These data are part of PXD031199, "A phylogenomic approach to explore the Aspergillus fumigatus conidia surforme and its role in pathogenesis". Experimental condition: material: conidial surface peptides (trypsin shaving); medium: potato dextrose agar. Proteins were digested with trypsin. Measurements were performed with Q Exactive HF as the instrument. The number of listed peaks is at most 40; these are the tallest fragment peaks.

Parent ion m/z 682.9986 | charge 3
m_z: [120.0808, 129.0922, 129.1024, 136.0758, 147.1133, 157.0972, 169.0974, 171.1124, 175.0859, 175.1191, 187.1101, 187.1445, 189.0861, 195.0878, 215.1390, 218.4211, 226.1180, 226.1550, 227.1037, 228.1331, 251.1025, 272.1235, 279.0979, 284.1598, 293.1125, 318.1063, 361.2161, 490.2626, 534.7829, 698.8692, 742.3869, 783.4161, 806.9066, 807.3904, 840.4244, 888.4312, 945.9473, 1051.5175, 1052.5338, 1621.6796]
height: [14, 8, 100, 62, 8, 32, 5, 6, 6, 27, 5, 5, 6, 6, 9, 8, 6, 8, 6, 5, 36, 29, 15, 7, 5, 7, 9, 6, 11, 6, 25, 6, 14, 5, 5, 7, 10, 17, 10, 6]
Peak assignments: 175.1191 (y1) | 361.2161 (y3) | 490.2626 (y4) | 534.7829 (y10 2+) | 698.8692 (y13 2+) | 742.3869 (y14 2+) | 806.9066 (y15 2+) | 888.4312 (y16 2+) | 945.9473 (y17 2+) | 157.0972 (b2) | 272.1235 (b3) | 783.4161 (y7-NH3) | 840.4244 (y8-NH3) | 1051.5175 (y10-NH3) | 129.1024 (a2) | 187.1445 (TL-CO internal) | 189.0861 (ST internal) | 215.1390 (TL internal) | 228.1331 (LN internal) | 251.1025 (DY-CO internal) | 279.0979 (DY internal) | 293.1125 (YE internal) | 136.0758 (immonium Y)
Match: GVDYESTLNPNGPGRESVR
Certainty: very strong, 99%
Other candidates: none found
Modified residues: none
Elemental formula: C85H135N27O32
Theoretical neutral mass: 2045.9766 Da
Precursor error: -1.3 ppm
Matched intensity: 78%
Bond coverage: 9 of 18
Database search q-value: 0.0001
Precursor neutral mass: 2045.974 Da
Cleavage: one end was not made by the enzyme
Residues the ladder does not order: G1-V2, T7-N9, P10-R15, S17-V18